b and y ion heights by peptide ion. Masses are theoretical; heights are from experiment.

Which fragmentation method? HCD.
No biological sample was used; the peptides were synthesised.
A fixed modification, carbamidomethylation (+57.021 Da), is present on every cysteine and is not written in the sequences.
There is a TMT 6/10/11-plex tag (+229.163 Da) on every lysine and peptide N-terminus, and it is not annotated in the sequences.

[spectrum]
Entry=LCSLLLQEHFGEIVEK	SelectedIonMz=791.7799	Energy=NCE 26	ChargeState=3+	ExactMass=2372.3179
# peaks
376.276 22 [y1]
505.318 33 [y2]
594.335 44 [y8++]
604.387 56 [y3]
662.368 100 [b9++]
717.471 33 [y4]
735.902 100 [b10++]
764.413 33 [b11++]
816.485 22 [b5]
828.935 89 [b12++]
846.513 11 [y5]
885.477 67 [b13++]
903.535 89 [y6]
929.569 22 [b6]
935.011 33 [b14++]
999.532 22 [b15++]
1050.603 44 [y7]
1057.628 11 [b7]
1186.670 33 [b8]
1187.662 22 [y8]

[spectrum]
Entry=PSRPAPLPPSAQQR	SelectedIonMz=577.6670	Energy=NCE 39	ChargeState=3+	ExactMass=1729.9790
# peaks
175.119 46 [y1]
285.682 31 [b3++]
303.178 5 [y2]
334.208 3 [b4++]
343.683 26 [y6++]
369.727 26 [b5++]
392.209 100 [y7++]
418.253 36 [b6++]
474.795 79 [b7++]
502.273 5 [y4]
523.321 31 [b8++]
570.356 8 [b3]
571.848 5 [b9++]
589.305 18 [y5]
615.364 36 [b10++]
650.882 26 [b11++]
686.358 79 [y6]
714.912 23 [b12++]
738.446 5 [b5]
778.941 18 [b13++]
783.411 95 [y7]
896.495 5 [y8]
948.583 15 [b7]
993.548 15 [y9]
1161.637 13 [y11]

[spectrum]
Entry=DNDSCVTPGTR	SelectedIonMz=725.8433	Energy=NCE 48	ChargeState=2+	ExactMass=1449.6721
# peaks
175.119 70 [y1]
276.167 7 [y2]
333.188 3 [y3]
345.197 49 [b1]
430.241 63 [y4]
459.240 25 [b2]
531.289 10 [y5]
574.267 100 [b3]
630.357 6 [y6]
661.299 41 [b4]
790.388 4 [y7]
821.330 47 [b5]
877.420 30 [y8]
920.398 8 [b6]
1106.490 7 [y10]

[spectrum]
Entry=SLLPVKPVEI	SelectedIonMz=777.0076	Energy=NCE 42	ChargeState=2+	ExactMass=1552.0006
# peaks
261.145 2 [y2]
317.202 67 [b1]
360.213 1 [y3]
430.286 100 [b2]
457.266 7 [y4]
543.370 90 [b3]
548.878 40 [b6++]
597.405 4 [b7++]
640.423 9 [b4]
646.939 7 [b8++]
739.492 14 [b5]
814.524 17 [y5]
913.592 2 [y6]
1010.645 22 [y7]
1123.729 3 [y8]

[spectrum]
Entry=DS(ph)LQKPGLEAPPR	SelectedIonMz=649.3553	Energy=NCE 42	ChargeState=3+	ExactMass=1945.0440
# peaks
175.119 51 [y1]
272.172 17 [y2]
345.197 78 [b1]
369.224 60 [y3]
418.735 2 [y8++]
440.262 100 [y4]
512.195 6 [b2]
555.802 16 [b5++]
569.304 9 [y5]
597.364 11 [y9++]
632.839 5 [b7++]
661.393 6 [y10++]
682.388 5 [y6]
689.381 3 [b8++]
717.935 9 [y11++]
739.410 9 [y7]
753.338 3 [b4]
753.902 6 [b9++]
789.421 2 [b10++]
836.462 55 [y8]
886.473 1 [b12++]
1193.720 1 [y9]

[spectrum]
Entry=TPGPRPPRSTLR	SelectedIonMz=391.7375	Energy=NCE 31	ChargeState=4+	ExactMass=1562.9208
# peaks
175.119 42 [y1]
276.168 5 [y7+++]
288.203 15 [y2]
331.218 100 [b1]
360.553 4 [y9+++]
363.556 26 [b8+++]
365.222 11 [y6++]
369.727 31 [b5++]
389.251 11 [y3]
411.911 58 [y11+++]
413.748 91 [y7++]
418.253 13 [b6++]
426.249 17 [b10+++]
463.944 16 [b11+++]
476.283 42 [y4]
485.292 59 [b3]
540.325 3 [y9++]
588.346 2 [b9++]
617.362 20 [y11++]
695.412 2 [b11++]
826.489 2 [y7]

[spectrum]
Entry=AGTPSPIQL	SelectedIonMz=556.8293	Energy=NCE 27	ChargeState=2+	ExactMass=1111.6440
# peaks
132.102 2 [y1]
260.160 41 [y2]
301.207 1 [b1]
373.245 1 [y3]
459.276 19 [b3]
470.297 16 [y4]
643.361 100 [b5]
654.382 3 [y6]
740.414 1 [b6]
853.498 84 [b7]
981.557 3 [b8]

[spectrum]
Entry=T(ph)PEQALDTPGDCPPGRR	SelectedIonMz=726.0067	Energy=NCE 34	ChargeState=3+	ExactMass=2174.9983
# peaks
175.119 20 [y1]
291.677 11 [y5++]
331.220 7 [y2]
371.693 100 [y6++]
411.184 31 [b1]
457.717 3 [y8++]
485.294 3 [y4]
506.243 21 [y9++]
556.767 66 [y10++]
582.347 5 [y5]
614.280 3 [y11++]
637.280 4 [b3]
706.341 3 [y13++]
742.378 14 [y6]
765.338 5 [b4]
770.370 5 [y14++]
834.892 3 [y15++]
836.375 6 [b5]
883.418 32 [y16++]
949.459 2 [b6]
1011.479 8 [y9]
1064.486 8 [b7]
1112.527 4 [y10]
1434.635 2 [b11]

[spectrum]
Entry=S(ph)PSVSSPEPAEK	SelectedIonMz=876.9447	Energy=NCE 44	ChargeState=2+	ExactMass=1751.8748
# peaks
376.276 78 [y1]
397.169 43 [b1]
494.221 1 [b2]
505.318 33 [y2]
576.355 12 [y3]
673.408 100 [y4]
802.451 4 [y5]
899.504 20 [y6]
986.536 6 [y7]
1073.568 5 [y8]
1172.636 1 [y9]
1356.721 2 [y11]

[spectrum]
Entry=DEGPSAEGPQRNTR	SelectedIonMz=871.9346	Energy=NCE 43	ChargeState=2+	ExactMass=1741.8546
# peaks
175.119 41 [y1]
276.167 15 [y2]
345.197 100 [b1]
390.210 17 [y3]
414.725 28 [y7++]
474.240 63 [b2]
531.261 35 [b3]
606.808 15 [y11++]
628.314 11 [b4]
635.318 38 [y12++]
677.333 15 [b11++]
699.840 62 [y13++]
715.346 31 [b5]
786.383 40 [b6]
828.443 27 [y7]
915.426 53 [b7]
972.447 19 [b8]